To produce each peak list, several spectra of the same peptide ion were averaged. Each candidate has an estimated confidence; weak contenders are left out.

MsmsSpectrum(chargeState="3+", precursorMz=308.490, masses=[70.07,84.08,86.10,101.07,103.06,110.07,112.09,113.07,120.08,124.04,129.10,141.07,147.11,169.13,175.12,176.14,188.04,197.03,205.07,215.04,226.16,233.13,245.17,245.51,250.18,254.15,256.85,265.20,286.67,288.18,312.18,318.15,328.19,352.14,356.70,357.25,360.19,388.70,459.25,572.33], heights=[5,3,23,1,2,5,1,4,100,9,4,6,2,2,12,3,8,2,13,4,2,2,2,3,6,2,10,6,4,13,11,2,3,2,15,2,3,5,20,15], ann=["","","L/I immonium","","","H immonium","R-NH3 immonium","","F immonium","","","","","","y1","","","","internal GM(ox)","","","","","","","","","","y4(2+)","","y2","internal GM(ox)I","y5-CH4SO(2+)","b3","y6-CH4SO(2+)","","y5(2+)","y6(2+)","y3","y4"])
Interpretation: FGM(ox)IFHR
Estimated probability: 0.99
Modifications: oxidation on M3
Elemental formula: C43H62N12O9S
Intensity explained: 70%
Protein: Nickel-binding periplasmic protein (nikA, P33590)
Species: Escherichia coli
Order taken from the database: none

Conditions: Sample source (organism): Escherichia coli. The experiment used HCD for fragmentation.